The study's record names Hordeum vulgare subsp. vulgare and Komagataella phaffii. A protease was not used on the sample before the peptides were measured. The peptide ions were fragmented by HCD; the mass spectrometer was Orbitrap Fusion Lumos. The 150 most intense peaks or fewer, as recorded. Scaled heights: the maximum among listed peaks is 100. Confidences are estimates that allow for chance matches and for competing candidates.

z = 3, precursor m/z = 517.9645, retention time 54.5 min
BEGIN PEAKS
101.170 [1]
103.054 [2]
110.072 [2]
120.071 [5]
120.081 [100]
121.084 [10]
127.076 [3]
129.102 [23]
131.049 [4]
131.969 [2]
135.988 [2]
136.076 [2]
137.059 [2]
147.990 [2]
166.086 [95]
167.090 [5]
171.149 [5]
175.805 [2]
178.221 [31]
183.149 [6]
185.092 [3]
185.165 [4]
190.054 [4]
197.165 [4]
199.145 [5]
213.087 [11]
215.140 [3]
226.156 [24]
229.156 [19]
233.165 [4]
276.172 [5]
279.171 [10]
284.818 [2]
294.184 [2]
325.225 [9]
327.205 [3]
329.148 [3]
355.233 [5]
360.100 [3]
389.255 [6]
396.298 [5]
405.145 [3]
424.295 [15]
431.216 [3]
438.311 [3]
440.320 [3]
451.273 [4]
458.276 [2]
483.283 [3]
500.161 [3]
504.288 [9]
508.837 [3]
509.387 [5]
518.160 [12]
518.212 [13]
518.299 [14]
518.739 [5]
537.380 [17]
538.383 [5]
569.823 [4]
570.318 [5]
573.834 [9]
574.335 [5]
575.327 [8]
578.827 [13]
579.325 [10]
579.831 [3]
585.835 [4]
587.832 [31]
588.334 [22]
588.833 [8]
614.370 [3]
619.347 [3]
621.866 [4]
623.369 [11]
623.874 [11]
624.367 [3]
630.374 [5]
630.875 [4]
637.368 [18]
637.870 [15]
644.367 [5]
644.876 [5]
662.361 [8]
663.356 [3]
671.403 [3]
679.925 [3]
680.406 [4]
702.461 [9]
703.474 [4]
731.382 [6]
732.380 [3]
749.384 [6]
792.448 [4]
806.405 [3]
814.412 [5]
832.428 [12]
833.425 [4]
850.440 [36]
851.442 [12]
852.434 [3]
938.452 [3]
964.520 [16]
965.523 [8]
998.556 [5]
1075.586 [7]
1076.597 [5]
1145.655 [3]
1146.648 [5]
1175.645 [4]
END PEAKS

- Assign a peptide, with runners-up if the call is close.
  #1 KFIDASSTPKVVIF [99%]

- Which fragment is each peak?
  F immonium	120.081
y1	166.086
b8	850.440
b11²⁺	587.832
int(PK)	226.156
b11²⁺ isotope	588.334
b12²⁺	637.368
int(PKVVI)	537.380
b12²⁺ isotope	637.870
int(PKVV)	424.295
b11-H2O²⁺	578.827
b8-H2O	832.428
b8 isotope	851.442
y2	279.171
F immonium isotope	121.084
b11-H2O²⁺ isotope	579.325
y6	702.461
int(PKV)	325.225
b4	504.288
b5	575.327
b6	662.361
b11²⁺ 2nd isotope	588.833
b10	1075.586
b7-H2O	731.382
b3	389.255
b7	749.384
b2	276.172
int(VV-CO)	171.149
b10 isotope	1076.597
y1 isotope	167.090
int(VV)	199.145
int(PKVVI) isotope	538.383
b8-H2O isotope	833.425
b7-H2O isotope	732.380
b11-H2O²⁺ 2nd isotope	579.831
int(TPK)	327.205

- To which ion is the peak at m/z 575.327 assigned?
  The signal at m/z 575.327 is annotated b5: the first 5 residues (KFIDA), charge 1+.